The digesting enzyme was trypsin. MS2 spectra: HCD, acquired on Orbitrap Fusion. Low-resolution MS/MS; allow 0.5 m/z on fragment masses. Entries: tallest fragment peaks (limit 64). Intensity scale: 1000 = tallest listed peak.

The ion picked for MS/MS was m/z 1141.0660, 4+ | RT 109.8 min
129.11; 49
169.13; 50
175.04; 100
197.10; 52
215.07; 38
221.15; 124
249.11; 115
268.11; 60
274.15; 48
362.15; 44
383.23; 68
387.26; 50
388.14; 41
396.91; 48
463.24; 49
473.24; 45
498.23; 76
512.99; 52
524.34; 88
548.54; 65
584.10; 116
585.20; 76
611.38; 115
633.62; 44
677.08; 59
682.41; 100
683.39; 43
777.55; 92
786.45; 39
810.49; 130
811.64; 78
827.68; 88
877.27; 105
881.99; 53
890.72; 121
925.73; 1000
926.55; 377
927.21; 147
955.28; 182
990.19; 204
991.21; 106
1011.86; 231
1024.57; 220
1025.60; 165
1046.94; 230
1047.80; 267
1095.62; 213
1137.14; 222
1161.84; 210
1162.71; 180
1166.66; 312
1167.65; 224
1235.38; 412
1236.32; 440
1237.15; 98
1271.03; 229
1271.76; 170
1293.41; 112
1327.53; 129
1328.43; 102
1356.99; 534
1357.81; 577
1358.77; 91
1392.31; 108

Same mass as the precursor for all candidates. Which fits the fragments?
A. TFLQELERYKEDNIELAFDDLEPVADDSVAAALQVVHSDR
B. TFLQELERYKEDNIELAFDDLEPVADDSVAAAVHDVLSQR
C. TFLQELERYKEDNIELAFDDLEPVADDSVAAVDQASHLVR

Candidate C: TFLQELERYKEDNIELAFDDLEPVADDSVAAVDQASHLVR.

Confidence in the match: 99%
Fragment matches:
175.04 → y1+
221.15 → a2+
249.11 → b2+
274.15 → y2+
362.15 → b3+
387.26 → y3+
463.24 → y8++
473.24 → b4-NH3+
512.99 → y9++
524.34 → y4+
548.54 → y10++
584.10 → y11++
611.38 → y5+
633.62 → y12++
677.08 → y13++
682.41 → y6+
683.39 → y6+ M+1
810.49 → y7+
811.64 → y7+ M+1
827.68 → y16++
877.27 → y17++
890.72 → b14++
925.73 → y18++ or y8+
955.28 → b15++
990.19 → y19++
1011.86 → b16++
1024.57 → y9+
1025.60 → y9+ M+1
1046.94 → y20++ or b17++
1095.62 → y10+
1161.84 → y22++
1166.66 → y11+
1167.65 → y11+ M+1
1235.38 → y23++
1271.03 → y24++
1327.53 → y25++
1356.99 → b22++